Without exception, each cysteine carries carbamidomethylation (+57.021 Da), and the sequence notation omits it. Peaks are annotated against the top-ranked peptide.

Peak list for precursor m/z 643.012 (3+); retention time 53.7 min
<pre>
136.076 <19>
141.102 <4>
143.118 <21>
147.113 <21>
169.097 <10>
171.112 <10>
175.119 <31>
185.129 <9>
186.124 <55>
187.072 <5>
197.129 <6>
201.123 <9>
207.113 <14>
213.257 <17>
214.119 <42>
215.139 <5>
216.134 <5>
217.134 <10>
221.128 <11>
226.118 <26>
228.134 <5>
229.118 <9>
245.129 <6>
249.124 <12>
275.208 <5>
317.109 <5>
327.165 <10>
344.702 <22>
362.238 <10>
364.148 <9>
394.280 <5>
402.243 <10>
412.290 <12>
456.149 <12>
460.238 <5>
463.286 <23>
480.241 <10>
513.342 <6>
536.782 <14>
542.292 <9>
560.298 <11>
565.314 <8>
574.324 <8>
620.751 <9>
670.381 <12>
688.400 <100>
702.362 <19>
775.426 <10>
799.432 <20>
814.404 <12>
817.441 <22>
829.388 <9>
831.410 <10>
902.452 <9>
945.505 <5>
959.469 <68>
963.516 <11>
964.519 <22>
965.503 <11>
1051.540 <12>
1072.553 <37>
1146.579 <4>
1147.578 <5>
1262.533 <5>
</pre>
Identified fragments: 147.113: y1 +K, 275.208: y2 +K, 362.238: y3 +S, 463.286: y4 +T, 688.400: y6 +PQ, 344.702: y6++, 817.441: y7 +E, 964.519: y8 +F, 1051.540: y9 +S, 171.112: b2 +GL, 412.290: b4 +KL, 513.342: b5 +T, 775.426: b7 +FD, 963.516: b9 +TS, 574.324: y5-NH3, 670.381: y6-H2O, 799.432: y7-H2O, 141.102: b3-H2O++, 394.280: b4-H2O, 945.505: b9-H2O, 143.118: a2, 327.165: internal PQT, 364.148: internal TFD, 542.292: internal PQTSK
Proposed sequence: GLKLTFDTSFEPQTSKK
How sure: very high
Mods: none
Bond coverage: 12 of 16
From protein: Voltage-dependent anion-selective channel protein 2 (DPMN_181893, A0A9D4DEK2)
Residues: 93-109
Observed mass: 1926.014 Da

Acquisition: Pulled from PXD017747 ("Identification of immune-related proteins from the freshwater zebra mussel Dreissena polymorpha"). The sample originates from Dreissena polymorpha. The peptides come from proteins digested with trypsin. Spectrometer: Q Exactive HF.